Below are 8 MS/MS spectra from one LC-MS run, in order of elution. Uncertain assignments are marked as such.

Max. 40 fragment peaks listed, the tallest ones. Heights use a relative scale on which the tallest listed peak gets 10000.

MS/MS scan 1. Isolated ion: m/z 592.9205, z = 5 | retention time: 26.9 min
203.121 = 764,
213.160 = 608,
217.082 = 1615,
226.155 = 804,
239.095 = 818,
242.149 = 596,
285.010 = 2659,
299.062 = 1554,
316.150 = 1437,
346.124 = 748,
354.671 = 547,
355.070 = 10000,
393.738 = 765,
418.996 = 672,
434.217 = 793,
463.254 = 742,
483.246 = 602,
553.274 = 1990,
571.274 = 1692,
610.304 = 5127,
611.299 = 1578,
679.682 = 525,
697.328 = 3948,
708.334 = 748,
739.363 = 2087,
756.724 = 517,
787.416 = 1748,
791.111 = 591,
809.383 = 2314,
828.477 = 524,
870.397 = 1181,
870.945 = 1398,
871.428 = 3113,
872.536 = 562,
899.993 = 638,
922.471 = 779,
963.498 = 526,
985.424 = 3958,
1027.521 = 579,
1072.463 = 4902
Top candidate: MSEELSGGKLKPKPIDVQVITHHMQR as its M+2 isotope 0.90
Monoisotopic mass: 2957.5579 Da
Bonds covered: 7 of 25
Peak assignments:
203.121 = 764 <?>,
213.160 = 608 <?>,
217.082 = 1615 <?>,
226.155 = 804 <?>,
239.095 = 818 <?>,
242.149 = 596 <?>,
285.010 = 2659 <?>,
299.062 = 1554 <?>,
316.150 = 1437 <?>,
346.124 = 748 <?>,
354.671 = 547 <y5^2>,
355.070 = 10000 <?>,
393.738 = 765 <?>,
418.996 = 672 <?>,
434.217 = 793 <y3>,
463.254 = 742 <?>,
483.246 = 602 <?>,
553.274 = 1990 <?>,
571.274 = 1692 <y4>,
610.304 = 5127 <?>,
611.299 = 1578 <?>,
679.682 = 525 <?>,
697.328 = 3948 <?>,
708.334 = 748 <y5>,
739.363 = 2087 <?>,
756.724 = 517 <?>,
787.416 = 1748 <y13^2>,
791.111 = 591 <?>,
809.383 = 2314 <y6>,
828.477 = 524 <?>,
870.397 = 1181 <?>,
870.945 = 1398 <?>,
871.428 = 3113 <?>,
872.536 = 562 <?>,
899.993 = 638 <y15^2>,
922.471 = 779 <y7>,
963.498 = 526 <?>,
985.424 = 3958 <?>,
1027.521 = 579 <?>,
1072.463 = 4902 <?>

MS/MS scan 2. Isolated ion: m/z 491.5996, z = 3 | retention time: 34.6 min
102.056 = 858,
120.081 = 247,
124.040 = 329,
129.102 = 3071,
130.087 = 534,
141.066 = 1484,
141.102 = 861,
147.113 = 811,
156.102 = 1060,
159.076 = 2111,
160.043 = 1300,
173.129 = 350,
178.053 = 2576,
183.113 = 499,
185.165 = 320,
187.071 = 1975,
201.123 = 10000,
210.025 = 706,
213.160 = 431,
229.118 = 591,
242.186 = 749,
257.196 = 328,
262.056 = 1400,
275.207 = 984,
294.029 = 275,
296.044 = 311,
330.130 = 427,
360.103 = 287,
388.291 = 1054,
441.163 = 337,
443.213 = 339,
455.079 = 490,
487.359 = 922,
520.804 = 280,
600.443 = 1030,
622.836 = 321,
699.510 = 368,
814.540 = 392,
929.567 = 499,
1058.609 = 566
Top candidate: DIGEEDDVLVLKK 0.99
Monoisotopic mass: 1471.7770 Da
Error: -0.0 ppm
Bonds covered: 10 of 12
Peak assignments:
102.056 = 858 <immonium E>,
120.081 = 247 <?>,
124.040 = 329 <?>,
129.102 = 3071 <y1-18>,
130.087 = 534 <y1-17>,
141.066 = 1484 <?>,
141.102 = 861 <?>,
147.113 = 811 <y1>,
156.102 = 1060 <?>,
159.076 = 2111 <internal GE-28>,
160.043 = 1300 <?>,
173.129 = 350 <?>,
178.053 = 2576 <?>,
183.113 = 499 <?>,
185.165 = 320 <internal VL-28>,
187.071 = 1975 <internal GE>,
201.123 = 10000 <a2>,
210.025 = 706 <?>,
213.160 = 431 <internal VL>,
229.118 = 591 <b2>,
242.186 = 749 <internal LK>,
257.196 = 328 <y2-18>,
262.056 = 1400 <?>,
275.207 = 984 <y2>,
294.029 = 275 <?>,
296.044 = 311 <?>,
330.130 = 427 <internal DDV>,
360.103 = 287 <internal EDD>,
388.291 = 1054 <y3>,
441.163 = 337 <?>,
443.213 = 339 <internal DDVL>,
455.079 = 490 <?>,
487.359 = 922 <y4>,
520.804 = 280 <y9-18^2>,
600.443 = 1030 <y5>,
622.836 = 321 <y11^2>,
699.510 = 368 <y6>,
814.540 = 392 <y7>,
929.567 = 499 <y8>,
1058.609 = 566 <y9>

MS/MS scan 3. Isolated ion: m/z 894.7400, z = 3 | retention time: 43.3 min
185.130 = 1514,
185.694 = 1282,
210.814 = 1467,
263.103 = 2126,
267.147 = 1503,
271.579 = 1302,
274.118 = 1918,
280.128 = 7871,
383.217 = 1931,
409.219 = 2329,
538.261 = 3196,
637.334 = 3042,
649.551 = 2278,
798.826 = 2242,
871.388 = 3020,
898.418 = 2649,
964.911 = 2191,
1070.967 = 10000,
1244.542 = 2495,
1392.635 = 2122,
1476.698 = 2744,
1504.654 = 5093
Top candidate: TIGHEVTC(cam)PEDTQRIC(cam)QDLFFN as its M+2 isotope 0.85; alternatively something unlisted 0.15
Monoisotopic mass: 2679.2057 Da
Bonds covered: 6 of 21
Peak assignments:
185.130 = 1514 <?>,
185.694 = 1282 <?>,
210.814 = 1467 <?>,
263.103 = 2126 <y2-17>,
267.147 = 1503 <?>,
271.579 = 1302 <?>,
274.118 = 1918 <?>,
280.128 = 7871 <y2>,
383.217 = 1931 <?>,
409.219 = 2329 <b4>,
538.261 = 3196 <b5>,
637.334 = 3042 <b6>,
649.551 = 2278 <?>,
798.826 = 2242 <?>,
871.388 = 3020 <?>,
898.418 = 2649 <b8>,
964.911 = 2191 <?>,
1070.967 = 10000 <b18^2>,
1244.542 = 2495 <?>,
1392.635 = 2122 <?>,
1476.698 = 2744 <?>,
1504.654 = 5093 <?>

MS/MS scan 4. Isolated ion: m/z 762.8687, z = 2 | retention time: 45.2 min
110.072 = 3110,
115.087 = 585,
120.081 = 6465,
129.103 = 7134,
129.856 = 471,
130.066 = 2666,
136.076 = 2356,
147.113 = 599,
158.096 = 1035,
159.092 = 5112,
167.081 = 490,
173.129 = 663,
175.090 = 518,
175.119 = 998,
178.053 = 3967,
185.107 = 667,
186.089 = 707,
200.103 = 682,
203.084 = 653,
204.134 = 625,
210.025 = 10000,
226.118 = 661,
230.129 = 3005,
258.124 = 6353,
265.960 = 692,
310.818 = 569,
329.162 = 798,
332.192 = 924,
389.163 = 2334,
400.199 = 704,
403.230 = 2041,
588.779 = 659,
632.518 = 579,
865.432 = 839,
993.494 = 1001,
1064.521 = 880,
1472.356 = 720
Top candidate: WAMAAGASFLDAQGK as its M+1 isotope 0.99
Monoisotopic mass: 1522.7238 Da
Bonds covered: 9 of 14
Peak assignments:
110.072 = 3110 <?>,
115.087 = 585 <?>,
120.081 = 6465 <immonium F>,
129.103 = 7134 <y1-18>,
129.856 = 471 <?>,
130.066 = 2666 <?>,
136.076 = 2356 <?>,
147.113 = 599 <y1>,
158.096 = 1035 <?>,
159.092 = 5112 <immonium W>,
167.081 = 490 <?>,
173.129 = 663 <?>,
175.090 = 518 <internal AM-28>,
175.119 = 998 <?>,
178.053 = 3967 <?>,
185.107 = 667 <?>,
186.089 = 707 <internal QG>,
200.103 = 682 <internal AQ>,
203.084 = 653 <internal AM>,
204.134 = 625 <y2>,
210.025 = 10000 <?>,
226.118 = 661 <?>,
230.129 = 3005 <a2>,
258.124 = 6353 <b2>,
265.960 = 692 <?>,
310.818 = 569 <?>,
329.162 = 798 <?>,
332.192 = 924 <y3>,
389.163 = 2334 <b3>,
400.199 = 704 <?>,
403.230 = 2041 <y4>,
588.779 = 659 <?>,
632.518 = 579 <?>,
865.432 = 839 <y8>,
993.494 = 1001 <y10>,
1064.521 = 880 <y11>,
1472.356 = 720 <?>

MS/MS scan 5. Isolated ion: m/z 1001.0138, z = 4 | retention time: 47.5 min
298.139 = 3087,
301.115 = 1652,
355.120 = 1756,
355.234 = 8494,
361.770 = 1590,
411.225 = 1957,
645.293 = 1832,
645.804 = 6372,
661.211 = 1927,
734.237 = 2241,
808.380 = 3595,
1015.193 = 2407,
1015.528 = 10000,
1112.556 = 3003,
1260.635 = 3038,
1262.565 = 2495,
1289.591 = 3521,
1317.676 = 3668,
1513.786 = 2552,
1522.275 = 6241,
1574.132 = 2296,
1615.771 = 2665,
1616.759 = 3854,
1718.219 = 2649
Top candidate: LQIVEEGGEPEAIINALGPKPNIPAGTPDDETVERSNK as its M+3 isotope 0.55; alternatively something unlisted 0.45
Peak assignments:
298.139 = 3087 <internal PEA>,
301.115 = 1652 <?>,
355.120 = 1756 <?>,
355.234 = 8494 <b3>,
361.770 = 1590 <?>,
411.225 = 1957 <internal PEAI>,
645.293 = 1832 <y11^2>,
645.804 = 6372 <?>,
661.211 = 1927 <?>,
734.237 = 2241 <?>,
808.380 = 3595 <y15^2>,
1015.193 = 2407 <y29^3>,
1015.528 = 10000 <y29^3 M+1>,
1112.556 = 3003 <?>,
1260.635 = 3038 <y24^2>,
1262.565 = 2495 <?>,
1289.591 = 3521 <y11>,
1317.676 = 3668 <?>,
1513.786 = 2552 <y29-17^2>,
1522.275 = 6241 <y29^2>,
1574.132 = 2296 <?>,
1615.771 = 2665 <y15>,
1616.759 = 3854 <?>,
1718.219 = 2649 <?>

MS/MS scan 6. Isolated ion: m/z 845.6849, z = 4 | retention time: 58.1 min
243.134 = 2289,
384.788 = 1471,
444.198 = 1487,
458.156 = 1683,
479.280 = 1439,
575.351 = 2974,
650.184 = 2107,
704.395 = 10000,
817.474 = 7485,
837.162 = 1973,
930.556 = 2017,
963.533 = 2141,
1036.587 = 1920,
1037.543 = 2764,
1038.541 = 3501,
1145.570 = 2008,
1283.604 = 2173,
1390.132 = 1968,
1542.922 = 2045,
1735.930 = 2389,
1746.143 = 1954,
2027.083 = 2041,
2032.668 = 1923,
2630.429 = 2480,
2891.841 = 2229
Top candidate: TPSQLDAYELKEAIKGAGTDEAC(cam)LIEILSSR as its M+1 isotope 0.60; alternatively something unlisted 0.40
Peak assignments:
243.134 = 2289 <?>,
384.788 = 1471 <?>,
444.198 = 1487 <?>,
458.156 = 1683 <?>,
479.280 = 1439 <?>,
575.351 = 2974 <y5>,
650.184 = 2107 <?>,
704.395 = 10000 <y6>,
817.474 = 7485 <y7>,
837.162 = 1973 <?>,
930.556 = 2017 <y8>,
963.533 = 2141 <?>,
1036.587 = 1920 <?>,
1037.543 = 2764 <?>,
1038.541 = 3501 <?>,
1145.570 = 2008 <?>,
1283.604 = 2173 <?>,
1390.132 = 1968 <?>,
1542.922 = 2045 <?>,
1735.930 = 2389 <?>,
1746.143 = 1954 <?>,
2027.083 = 2041 <?>,
2032.668 = 1923 <?>,
2630.429 = 2480 <?>,
2891.841 = 2229 <?>

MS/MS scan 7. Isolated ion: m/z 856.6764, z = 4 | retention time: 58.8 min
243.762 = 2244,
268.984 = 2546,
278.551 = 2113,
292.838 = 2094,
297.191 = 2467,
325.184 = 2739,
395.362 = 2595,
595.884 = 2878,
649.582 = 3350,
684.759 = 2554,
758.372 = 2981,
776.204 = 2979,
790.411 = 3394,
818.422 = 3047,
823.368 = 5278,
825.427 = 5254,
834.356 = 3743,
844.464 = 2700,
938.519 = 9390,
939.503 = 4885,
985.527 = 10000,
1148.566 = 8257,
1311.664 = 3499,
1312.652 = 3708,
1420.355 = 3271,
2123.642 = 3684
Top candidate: TPYHVNLLLAGFDETDGPGLYYMDHLSALAK as its M+2 isotope 0.60; alternatively something unlisted 0.40
Peak assignments:
243.762 = 2244 <?>,
268.984 = 2546 <?>,
278.551 = 2113 <?>,
292.838 = 2094 <?>,
297.191 = 2467 <?>,
325.184 = 2739 <?>,
395.362 = 2595 <?>,
595.884 = 2878 <?>,
649.582 = 3350 <?>,
684.759 = 2554 <?>,
758.372 = 2981 <?>,
776.204 = 2979 <?>,
790.411 = 3394 <?>,
818.422 = 3047 <y15^2>,
823.368 = 5278 <?>,
825.427 = 5254 <b7>,
834.356 = 3743 <?>,
844.464 = 2700 <?>,
938.519 = 9390 <b8>,
939.503 = 4885 <?>,
985.527 = 10000 <y9>,
1148.566 = 8257 <y10>,
1311.664 = 3499 <y11>,
1312.652 = 3708 <?>,
1420.355 = 3271 <?>,
2123.642 = 3684 <?>

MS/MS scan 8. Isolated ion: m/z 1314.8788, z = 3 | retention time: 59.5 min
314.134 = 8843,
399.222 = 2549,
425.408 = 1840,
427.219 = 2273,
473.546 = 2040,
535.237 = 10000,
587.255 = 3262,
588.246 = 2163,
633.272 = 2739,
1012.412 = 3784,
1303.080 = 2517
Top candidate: TPDIC(cam)PLFC(cam)DFYNPIGEC(cam)EWHYNPC(cam)GYPC(cam)MK as its M+2 isotope 0.55; alternatively something unlisted 0.45
Peak assignments:
314.134 = 8843 <b3>,
399.222 = 2549 <a4>,
425.408 = 1840 <?>,
427.219 = 2273 <b4>,
473.546 = 2040 <?>,
535.237 = 10000 <y4>,
587.255 = 3262 <b5>,
588.246 = 2163 <?>,
633.272 = 2739 <internal PLFC(cam)D>,
1012.412 = 3784 <y8>,
1303.080 = 2517 <?>

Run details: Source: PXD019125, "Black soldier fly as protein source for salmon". The sample was prepared from Salmo salar. Experimental condition: material: skin mucus; time: 7 weeks of feeding. Cleavage enzyme: trypsin. Instrument used: Q Exactive. Fragmentation used: HCD.